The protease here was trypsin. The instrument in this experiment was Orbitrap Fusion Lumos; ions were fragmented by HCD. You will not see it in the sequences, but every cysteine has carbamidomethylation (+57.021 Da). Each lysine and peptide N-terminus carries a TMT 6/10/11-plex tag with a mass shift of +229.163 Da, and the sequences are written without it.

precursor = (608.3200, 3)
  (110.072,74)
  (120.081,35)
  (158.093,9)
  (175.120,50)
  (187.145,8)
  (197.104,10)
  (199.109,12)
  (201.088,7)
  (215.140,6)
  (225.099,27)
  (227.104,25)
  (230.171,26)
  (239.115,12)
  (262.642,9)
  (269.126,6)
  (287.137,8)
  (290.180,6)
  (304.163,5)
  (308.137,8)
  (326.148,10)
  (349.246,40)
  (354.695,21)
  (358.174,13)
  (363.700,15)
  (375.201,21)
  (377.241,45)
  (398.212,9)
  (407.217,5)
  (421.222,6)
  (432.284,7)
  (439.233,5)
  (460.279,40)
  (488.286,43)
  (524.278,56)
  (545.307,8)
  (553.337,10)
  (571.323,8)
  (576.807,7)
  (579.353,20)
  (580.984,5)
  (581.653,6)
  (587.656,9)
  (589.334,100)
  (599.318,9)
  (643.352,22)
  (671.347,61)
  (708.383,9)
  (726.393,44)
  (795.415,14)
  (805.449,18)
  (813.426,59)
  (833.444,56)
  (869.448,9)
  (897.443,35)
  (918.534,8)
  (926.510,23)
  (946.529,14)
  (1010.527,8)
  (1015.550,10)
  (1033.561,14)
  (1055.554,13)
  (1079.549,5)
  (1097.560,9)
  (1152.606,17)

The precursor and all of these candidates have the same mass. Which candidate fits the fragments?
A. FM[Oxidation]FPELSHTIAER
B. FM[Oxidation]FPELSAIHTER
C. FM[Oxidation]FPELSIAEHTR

Candidate A: FM[Oxidation]FPELSHTIAER. Match counts for b and y ions: 19 for A, 16 for B and 15 for C.

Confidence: 0.99
Fragment ions: 175.120 = y1 | 304.163 = y2 | 375.201 = y3 | 488.286 = y4 | 589.334 = y5 | 726.393 = y6 | 363.700 = y6^2+ | 813.426 = y7 | 407.217 = y7^2+ | 926.510 = y8 | 1055.554 = y9 | 1152.606 = y10 | 576.807 = y10^2+ | 377.241 = b1 | 524.278 = b2 | 671.347 = b3 | 897.443 = b5 | 1010.527 = b6 | 1097.560 = b7 | 158.093 = y1-17 | 287.137 = y2-17 | 358.174 = y3-17 | 571.323 = y5-18 | 708.383 = y6-18 | 354.695 = y6-18^2+ | 795.415 = y7-18 | 398.212 = y7-18^2+ | 460.279 = b2-64 | 833.444 = b5-64 | 946.529 = b6-64 | 1033.561 = b7-64 | 1079.549 = b7-18 | 349.246 = a1 | 643.352 = a3 | 869.448 = a5 | 187.145 = int(TI-28) | 197.104 = int(SH-28) | 199.109 = int(PE-28) | 201.088 = int(AE) | 215.140 = int(TI) | 225.099 = int(SH) | 227.104 = int(PE) | 239.115 = int(HT) | 308.137 = int(SHT-18) | 326.148 = int(SHT) | 439.233 = int(LSHT) | 110.072 = imm(H) | 120.081 = imm(F) | 230.171 = tag ion